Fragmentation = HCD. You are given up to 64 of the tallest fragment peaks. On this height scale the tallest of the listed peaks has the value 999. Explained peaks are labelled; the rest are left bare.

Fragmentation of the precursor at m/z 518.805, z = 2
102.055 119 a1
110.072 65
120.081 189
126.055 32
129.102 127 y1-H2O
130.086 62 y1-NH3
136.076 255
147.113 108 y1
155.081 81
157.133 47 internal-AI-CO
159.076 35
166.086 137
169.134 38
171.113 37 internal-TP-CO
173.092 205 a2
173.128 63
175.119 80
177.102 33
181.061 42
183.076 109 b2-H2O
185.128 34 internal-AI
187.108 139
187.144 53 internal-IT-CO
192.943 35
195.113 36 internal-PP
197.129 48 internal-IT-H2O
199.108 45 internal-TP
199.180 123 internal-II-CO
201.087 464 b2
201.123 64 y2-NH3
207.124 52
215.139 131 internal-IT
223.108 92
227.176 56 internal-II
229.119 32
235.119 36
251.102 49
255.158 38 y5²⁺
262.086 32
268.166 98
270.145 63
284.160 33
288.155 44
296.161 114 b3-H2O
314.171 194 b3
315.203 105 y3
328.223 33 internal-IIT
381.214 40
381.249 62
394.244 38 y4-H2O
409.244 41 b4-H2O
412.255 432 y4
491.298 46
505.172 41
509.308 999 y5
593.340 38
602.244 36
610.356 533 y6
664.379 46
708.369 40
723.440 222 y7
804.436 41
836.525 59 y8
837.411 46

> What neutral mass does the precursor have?
1035.595 Da, from (m/z − 1.00728) × 2.

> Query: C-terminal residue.
Lysine, written K.

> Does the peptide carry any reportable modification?
No, nothing to report.

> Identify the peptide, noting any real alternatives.
EAIITPPPAK
Confidence in the match: confident, 99%

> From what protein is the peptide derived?
Core histone macro-H2A.1 (MACROH2A1, O75367), residues 125 to 134.